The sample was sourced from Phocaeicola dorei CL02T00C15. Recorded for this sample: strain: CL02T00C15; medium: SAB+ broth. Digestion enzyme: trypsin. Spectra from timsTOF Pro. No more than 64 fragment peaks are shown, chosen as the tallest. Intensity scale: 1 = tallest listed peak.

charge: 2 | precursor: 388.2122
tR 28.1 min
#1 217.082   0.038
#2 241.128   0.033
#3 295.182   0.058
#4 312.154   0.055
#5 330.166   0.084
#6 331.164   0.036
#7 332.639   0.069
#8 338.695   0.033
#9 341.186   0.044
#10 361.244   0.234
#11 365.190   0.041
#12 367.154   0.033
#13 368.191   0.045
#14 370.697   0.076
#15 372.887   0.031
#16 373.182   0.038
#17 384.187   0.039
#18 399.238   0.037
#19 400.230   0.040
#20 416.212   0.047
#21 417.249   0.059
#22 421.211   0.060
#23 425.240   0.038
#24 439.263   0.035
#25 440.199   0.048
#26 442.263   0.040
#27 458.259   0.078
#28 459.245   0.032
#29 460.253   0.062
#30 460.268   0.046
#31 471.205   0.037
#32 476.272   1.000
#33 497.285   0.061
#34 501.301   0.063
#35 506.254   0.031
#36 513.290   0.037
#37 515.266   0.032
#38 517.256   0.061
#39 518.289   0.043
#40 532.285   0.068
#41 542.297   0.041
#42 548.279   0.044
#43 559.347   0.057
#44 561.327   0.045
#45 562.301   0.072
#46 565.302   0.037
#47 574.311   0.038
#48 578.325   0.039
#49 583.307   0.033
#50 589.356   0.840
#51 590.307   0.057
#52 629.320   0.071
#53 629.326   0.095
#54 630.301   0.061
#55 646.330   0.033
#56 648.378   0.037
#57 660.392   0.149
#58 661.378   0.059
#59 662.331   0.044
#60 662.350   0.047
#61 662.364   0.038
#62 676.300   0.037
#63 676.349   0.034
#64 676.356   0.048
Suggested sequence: DAIDTLK (0.98)
Mods: none | Elemental formula: C33H58N8O13 | Monoisotopic mass: 774.4123 Da | Mass error: -3.2 ppm | Protein: Ribosome-recycling factor (frr, A0A076J0B7) | Protein's organism: Phocaeicola dorei
Fragment annotation: 217.082 (DT internal) | 295.182 (y5++) | 312.154 (IDT-H2O internal) | 330.166 (IDT internal) | 361.244 (y3+) | 458.259 (y4-H2O+) | 459.245 (y4-NH3+) | 476.272 (y4+) | 589.356 (y5+) | 629.320 (b6+) | 660.392 (y6+)